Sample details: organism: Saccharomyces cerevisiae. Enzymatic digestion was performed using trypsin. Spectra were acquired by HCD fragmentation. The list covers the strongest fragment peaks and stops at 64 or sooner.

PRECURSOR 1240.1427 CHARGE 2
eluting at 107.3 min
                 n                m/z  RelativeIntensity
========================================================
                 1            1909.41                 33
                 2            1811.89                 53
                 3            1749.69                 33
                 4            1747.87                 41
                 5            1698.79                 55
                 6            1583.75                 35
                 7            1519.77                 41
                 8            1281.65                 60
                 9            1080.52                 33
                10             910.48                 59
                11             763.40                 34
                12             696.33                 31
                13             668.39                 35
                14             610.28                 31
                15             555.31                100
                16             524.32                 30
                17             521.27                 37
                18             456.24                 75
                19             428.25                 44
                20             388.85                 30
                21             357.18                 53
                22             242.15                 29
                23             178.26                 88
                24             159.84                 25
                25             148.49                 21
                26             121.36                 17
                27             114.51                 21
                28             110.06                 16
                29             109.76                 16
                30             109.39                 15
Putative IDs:
1) AGLDVVILDSSQGNSIFELNM(+15.99)LK, very high, 99%
Elemental formula: C108H179N27O37S
Theoretical neutral mass: 2478.2676 Da
Error: +1.3 ppm
Matched intensity: 60%
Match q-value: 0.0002
Measured neutral mass: 2478.271 Da
Residues whose order the peaks leave open: A1-L3, S10-Q12, G13-I16, E18-L19, N20-K23
Marked peaks: 555.31 [b6]; 456.24 [b5]; 1281.65 [y11]; 910.48 [y7]; 1698.79 [y15]; 1811.89 [y16]; 357.18 [b4]; 428.25 [a5]; 1519.77 [y14-CH4SO]; 521.27 [y4]; 668.39 [b7]; 1583.75 [y14]; 763.40 [y6]; 242.15 [b3]